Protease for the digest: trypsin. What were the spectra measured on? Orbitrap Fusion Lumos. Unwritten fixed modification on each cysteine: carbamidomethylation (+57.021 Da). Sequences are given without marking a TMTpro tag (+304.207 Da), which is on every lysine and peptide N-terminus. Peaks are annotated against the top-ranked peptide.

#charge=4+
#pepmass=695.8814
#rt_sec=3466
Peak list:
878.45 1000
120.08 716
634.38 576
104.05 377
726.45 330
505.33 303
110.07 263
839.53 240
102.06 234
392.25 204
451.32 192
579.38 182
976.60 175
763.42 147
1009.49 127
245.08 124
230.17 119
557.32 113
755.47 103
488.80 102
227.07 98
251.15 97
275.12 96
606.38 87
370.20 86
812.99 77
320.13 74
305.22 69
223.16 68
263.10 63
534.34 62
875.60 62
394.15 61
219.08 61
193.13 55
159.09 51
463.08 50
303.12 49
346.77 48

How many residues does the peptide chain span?
A total of 18 residues.

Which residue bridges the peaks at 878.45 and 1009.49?
The residue mass of methionine (M) is 131.04, which matches the gap of 131.04.

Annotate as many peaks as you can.
451.32 = y1 +K; 579.38 = y2 +Q; 726.45 = y3 +F; 839.53 = y4 +L; 976.60 = y5 +H; 488.80 = y5^2+; 557.32 = y6^2+ +H; 755.47 = y10^2+; 812.99 = y11^2+ +D; 392.25 = b1 +S; 505.33 = b2 +L; 634.38 = b3 +E; 763.42 = b4 +E; 878.45 = b5 +D; 1009.49 = b6 +M; 606.38 = a3; 223.16 = int. LH-28; 227.07 = int. ED-18; 245.08 = int. ED; 251.15 = int. LH; 263.10 = int. FD; 275.12 = int. HH; 320.13 = int. FDG; 102.06 = E immonium; 104.05 = M immonium; 110.07 = H immonium; 120.08 = F immonium; 305.22 = tag ion

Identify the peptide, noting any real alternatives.
SLEEDMFDGLILHHLFQK
Confidence in the match: almost certain, 99%